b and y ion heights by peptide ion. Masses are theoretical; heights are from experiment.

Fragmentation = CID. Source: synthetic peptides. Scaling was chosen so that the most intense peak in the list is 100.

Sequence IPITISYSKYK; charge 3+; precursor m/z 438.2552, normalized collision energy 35
147.113 1 y1
155.592 1 y2 2+
211.144 3 b2
219.639 1 y3 2+
263.155 1 y4 2+
310.176 1 y2
324.228 1 b3
344.687 1 y5 2+
388.203 1 y6 2+
425.276 1 b4
444.745 1 y7 2+
495.269 4 y8 2+
502.295 1 b9 2+
525.303 2 y4
538.360 1 b5
551.811 15 y9 2+
583.826 1 b10 2+
600.337 100 y10 2+
625.392 1 b6
688.366 1 y5
775.398 1 y6
788.455 1 b7
875.487 1 b8
888.483 1 y7
989.530 1 y8
1003.582 1 b9
1102.614 1 y9

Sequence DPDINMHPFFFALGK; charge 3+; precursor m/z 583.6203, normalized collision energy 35
194.631 1 y4 2+
204.134 1 y2
213.087 6 b2
268.166 2 y5 2+
317.218 1 y3
328.114 24 b3
388.255 1 y4
412.174 4 b7 2+
415.234 1 y7 2+
441.198 11 b4
463.760 39 y8 2+
532.290 18 y9 2+
534.234 5 b9 2+
535.324 4 y5
555.241 12 b5
597.810 12 y10 2+
654.832 88 y11 2+
681.303 2 b11 2+
682.392 6 y6
686.281 3 b6
711.374 40 y12 2+
716.821 4 b12 2+
768.887 100 y13 2+
773.363 1 b13 2+
801.874 2 b14 2+
817.413 3 y14 2+
823.340 11 b7
829.461 2 y7
920.393 1 b8
926.513 14 y8
1063.572 1 y9
1067.462 1 b9
1214.530 1 b10
1432.635 1 b12

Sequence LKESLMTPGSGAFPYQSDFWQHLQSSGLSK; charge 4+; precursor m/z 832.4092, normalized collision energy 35
234.145 1 y2
242.186 1 b2
246.145 1 y5 2+
286.176 1 b5 2+
319.510 1 y9 3+
347.229 1 y3
362.196 1 y10 3+
371.229 1 b3
402.220 1 b7 2+
410.232 1 y8 2+
450.747 1 b8 2+
458.261 1 b4
473.246 1 y12 3+
478.762 1 y9 2+
479.257 1 b9 2+
491.282 1 y5
522.773 1 b10 2+
540.599 1 y14 3+
542.791 1 y10 2+
551.284 1 b11 2+
571.345 1 b5
578.314 3 y6
583.285 1 y15 3+
586.803 2 b12 2+
635.831 1 y11 2+
637.639 2 y16 3+
660.337 8 b13 2+
669.990 52 y17 3+
702.385 4 b6
706.373 1 y7
708.863 1 b14 2+
709.365 4 y12 2+
719.013 18 y18 3+
761.699 1 y20 3+
766.878 2 y13 2+
790.395 1 b15 2+
790.710 1 y21 3+
803.433 11 b7
809.717 1 y22 3+
810.394 7 y14 2+
819.457 1 y8
842.068 10 y23 3+
854.424 1 b16 2+
874.421 4 b23 3+
874.424 4 y15 2+
875.750 11 y24 3+
897.940 1 b17 2+
900.486 1 b8
919.431 1 y25 3+
955.955 8 y16 2+
956.516 8 y9
957.125 4 y26 3+
957.507 4 b9
975.129 1 b26 3+
994.136 1 b27 3+
1004.482 100 y17 2+
1028.988 1 b19 2+
1029.150 1 y28 3+
1044.539 1 b10
1060.841 1 b29 3+
1078.016 17 y18 2+
1084.575 1 y10
1101.561 1 b11
1113.534 3 y19 2+
1142.045 4 y20 2+
1172.598 5 b12
1185.561 2 y21 2+
1186.057 2 b21 2+
1214.072 2 y22 2+
1254.586 1 b22 2+
1262.598 3 y23 2+
1270.654 1 y11
1311.128 1 b23 2+
1313.122 1 y24 2+
1319.666 9 b13
1417.722 1 y12
1418.674 1 b25 2+
1532.749 1 y13
1619.781 1 y14

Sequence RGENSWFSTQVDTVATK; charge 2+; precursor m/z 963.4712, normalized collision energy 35
319.198 14 y3
343.172 4 b3
418.266 6 y4
431.237 1 y8 2+
457.215 4 b4
482.717 2 b8 2+
519.314 43 y5
525.277 1 y10 2+
533.241 1 b9 2+
544.247 8 b5
597.270 7 b10 2+
634.341 17 y6
646.805 17 b11 2+
704.318 6 b12 2+
730.327 32 b6
733.409 11 y7
735.367 3 y13 2+
754.842 28 b13 2+
792.389 1 y14 2+
804.376 4 b14 2+
839.895 11 b15 2+
856.910 1 y15 2+
861.468 22 y8
877.395 61 b7
885.421 2 y16 2+
890.418 11 b16 2+
964.427 3 b8
1049.547 16 y10
1065.475 23 b9
1193.533 39 b10
1196.616 9 y11
1292.602 45 b11
1382.695 3 y12
1407.629 100 b12
1469.727 2 y13
1508.676 16 b13
1583.770 4 y14
1607.745 42 b14
1678.782 35 b15
1712.813 1 y15
1769.834 2 y16
1779.830 9 b16

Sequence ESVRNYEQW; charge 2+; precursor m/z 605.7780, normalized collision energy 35
205.097 43 y1
217.082 1 b2
316.150 42 b3
333.156 34 y2
375.182 1 b6 2+
439.704 5 b7 2+
448.206 6 y6 2+
462.198 7 y3
472.251 10 b4
497.741 3 y7 2+
503.733 53 b8 2+
541.257 3 y8 2+
586.294 9 b5
625.262 3 y4
739.305 9 y5
749.358 18 b6
878.400 70 b7
895.406 7 y6
994.474 3 y7
1006.459 100 b8
1081.506 1 y8

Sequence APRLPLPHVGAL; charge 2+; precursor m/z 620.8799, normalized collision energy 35
203.139 1 y2
260.160 5 y3
297.174 1 y6 2+
325.198 3 b3
359.229 8 y4
373.240 5 b7 2+
402.242 1 y8 2+
438.282 5 b4
441.769 60 b8 2+
491.303 62 b9 2+
496.288 4 y5
519.814 46 b10 2+
535.335 2 b5
536.835 5 y10 2+
555.333 100 b11 2+
585.361 4 y11 2+
593.341 37 y6
648.419 51 b6
706.425 1 y7
745.472 3 b7
803.477 4 y8
882.531 24 b8
916.561 3 y9
981.599 4 b9
1038.621 1 b10
1072.663 1 y10
1109.658 2 b11
1169.715 1 y11

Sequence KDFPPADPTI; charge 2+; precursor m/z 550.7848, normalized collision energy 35
233.150 9 y2
244.129 6 b2
293.155 1 b5 2+
330.202 55 y3
386.187 3 b7 2+
391.198 56 b3
434.714 5 b8 2+
445.229 60 y4
485.237 100 b9 2+
488.250 40 b4
516.266 10 y5
585.303 8 b5
613.319 53 y6
656.340 89 b6
710.372 71 y7
771.367 96 b7
857.440 19 y8
868.420 5 b8
969.468 40 b9
972.467 4 y9

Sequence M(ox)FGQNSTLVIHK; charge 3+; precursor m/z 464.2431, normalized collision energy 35
147.113 3 y1
199.132 1 y3 2+
248.666 3 y4 2+
284.172 5 y2
295.111 17 b2
305.208 10 y5 2+
352.133 3 b3
355.732 7 y6 2+
397.256 18 y3
399.248 10 y7 2+
456.269 23 y8 2+
480.191 5 b4
496.324 34 y4
520.298 16 y9 2+
548.809 100 y10 2+
594.234 10 b5
609.408 43 y5
622.808 46 b11 2+
681.266 3 b6
710.456 19 y6
782.314 5 b7
797.488 4 y7
895.398 3 b8
911.531 2 y8
994.466 1 b9
1039.589 1 y9
1107.550 1 b10

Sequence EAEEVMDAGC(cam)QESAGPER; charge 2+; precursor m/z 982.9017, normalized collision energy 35
330.130 4 b3
401.214 12 y3
458.236 49 y4
459.172 11 b4
517.222 2 y9 2+
529.273 22 y5
558.241 12 b5
581.251 3 y11 2+
616.305 42 y6
638.765 1 y12 2+
689.281 10 b6
704.285 4 y13 2+
745.348 23 y7
804.308 16 b7
818.341 12 y15 2+
873.406 28 y8
875.345 28 b8
882.862 14 y16 2+
918.380 40 y17 2+
932.367 23 b9
1033.437 25 y9
1090.458 100 y10
1092.397 14 b10
1161.495 41 y11
1220.456 12 b11
1276.522 45 y12
1349.498 22 b12
1407.563 44 y13
1436.530 9 b13
1506.631 11 y14
1507.568 24 b14
1564.589 7 b15
1661.642 1 b16
1790.684 5 b17

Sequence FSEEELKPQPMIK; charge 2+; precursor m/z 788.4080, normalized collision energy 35
235.108 1 b2
260.197 5 y2
357.204 2 y6 2+
364.150 2 b3
391.237 3 y3
421.252 1 y7 2+
432.211 5 b7 2+
488.290 33 y4
493.193 5 b4
542.315 4 y9 2+
593.293 5 b10 2+
606.836 17 y10 2+
616.349 9 y5
622.235 12 b5
671.358 13 y11 2+
713.401 100 y6
715.355 21 b12 2+
735.320 23 b6
841.496 31 y7
863.415 7 b7
954.581 23 y8
960.467 1 b8
1083.623 11 y9
1088.526 19 b9
1185.579 1 b10
1212.666 5 y10
1316.619 8 b11
1341.708 1 y11
1429.703 12 b12